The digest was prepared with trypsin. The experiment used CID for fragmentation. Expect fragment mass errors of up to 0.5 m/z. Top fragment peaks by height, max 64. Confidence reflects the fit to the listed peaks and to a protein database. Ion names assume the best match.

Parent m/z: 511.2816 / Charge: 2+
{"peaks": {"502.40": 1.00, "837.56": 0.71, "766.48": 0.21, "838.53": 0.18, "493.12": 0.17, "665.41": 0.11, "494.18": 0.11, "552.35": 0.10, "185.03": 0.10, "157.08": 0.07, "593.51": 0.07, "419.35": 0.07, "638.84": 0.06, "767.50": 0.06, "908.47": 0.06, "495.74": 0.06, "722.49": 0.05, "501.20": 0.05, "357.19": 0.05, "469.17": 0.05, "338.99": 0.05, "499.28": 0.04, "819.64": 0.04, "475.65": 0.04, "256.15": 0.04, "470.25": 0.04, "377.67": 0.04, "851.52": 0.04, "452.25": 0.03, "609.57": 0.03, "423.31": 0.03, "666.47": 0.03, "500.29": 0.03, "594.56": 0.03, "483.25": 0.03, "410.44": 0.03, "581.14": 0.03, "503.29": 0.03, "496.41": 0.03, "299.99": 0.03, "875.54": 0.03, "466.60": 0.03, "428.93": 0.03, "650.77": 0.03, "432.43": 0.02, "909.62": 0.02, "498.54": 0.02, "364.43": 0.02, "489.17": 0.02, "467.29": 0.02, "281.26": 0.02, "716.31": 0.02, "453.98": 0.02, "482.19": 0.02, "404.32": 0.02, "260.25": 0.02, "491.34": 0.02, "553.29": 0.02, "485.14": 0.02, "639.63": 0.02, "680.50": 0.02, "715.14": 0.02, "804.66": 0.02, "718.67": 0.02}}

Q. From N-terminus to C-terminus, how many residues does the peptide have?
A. Its length is 9 residues.

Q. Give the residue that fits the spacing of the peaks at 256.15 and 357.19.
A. It works out to 101.04, which fits threonine (T) (residue mass 101.05).

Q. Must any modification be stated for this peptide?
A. No, none to report.

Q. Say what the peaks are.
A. {"185.03": "b2", "256.15": "b3", "357.19": "b4", "423.31": "y3", "452.25": "b5-H2O", "502.40": "parent-H2O^2", "552.35": "y4", "553.29": "y4 iso1", "665.41": "y5", "666.47": "y5 iso1", "766.48": "y6", "767.50": "y6 iso1", "837.56": "y7", "838.53": "y7 iso1", "875.54": "b8"}

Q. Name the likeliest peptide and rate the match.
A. ALATLEFEK, very high, 99%

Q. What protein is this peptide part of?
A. Uncharacterized protein (SAMN02745229_04003, A0A1M6G0C2, Butyrivibrio fibrisolvens), residues 238 to 246.

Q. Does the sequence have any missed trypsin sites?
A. Zero missed sites.

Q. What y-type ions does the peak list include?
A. y3, y4, y5, y6 and y7.

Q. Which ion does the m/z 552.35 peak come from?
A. Ion y4 is the peak at m/z 552.35: the last 4 residues (EFEK), charge 1+.